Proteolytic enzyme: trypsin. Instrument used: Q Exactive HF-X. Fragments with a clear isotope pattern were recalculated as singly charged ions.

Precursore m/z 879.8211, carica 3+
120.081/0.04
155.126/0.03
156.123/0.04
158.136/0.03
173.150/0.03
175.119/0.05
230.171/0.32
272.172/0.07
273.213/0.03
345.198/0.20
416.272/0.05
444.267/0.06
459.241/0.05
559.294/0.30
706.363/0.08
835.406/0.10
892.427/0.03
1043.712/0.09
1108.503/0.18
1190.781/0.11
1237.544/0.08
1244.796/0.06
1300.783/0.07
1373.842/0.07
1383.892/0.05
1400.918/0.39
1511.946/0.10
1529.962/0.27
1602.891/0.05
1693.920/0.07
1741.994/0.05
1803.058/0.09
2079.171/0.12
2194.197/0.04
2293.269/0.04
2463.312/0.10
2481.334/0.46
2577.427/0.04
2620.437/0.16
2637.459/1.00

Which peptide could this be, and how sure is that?
(tmt)-DVDFEGTDEPIFGK(tmt)K(tmt)PR - very strong, 99%

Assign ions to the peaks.
120.081 imm F | 175.119 y_1 | 230.171 whole tag | 272.172 y_2 | 345.198 b_1 | 416.272 a_2 | 444.267 b_2 | 559.294 b_3 | 706.363 b_4 | 835.406 b_5 | 892.427 b_6 | 1043.712 y_5 | 1108.503 b_8 | 1190.781 y_6 | 1237.544 b_9 | 1383.892 y_8-NH3 | 1400.918 y_8 | 1511.946 y_9-H2O | 1529.962 y_9 | 1803.058 y_12 | 2079.171 y_14 | 2194.197 y_15 | 2293.269 y_16 | 2637.459 parent

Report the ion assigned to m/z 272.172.
The ion y_2 accounts for m/z 272.172: the last 2 residues (PR), charge 1+.

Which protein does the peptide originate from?
Exosome RNA helicase MTR4 (MTREX, P42285), residues 65 to 81.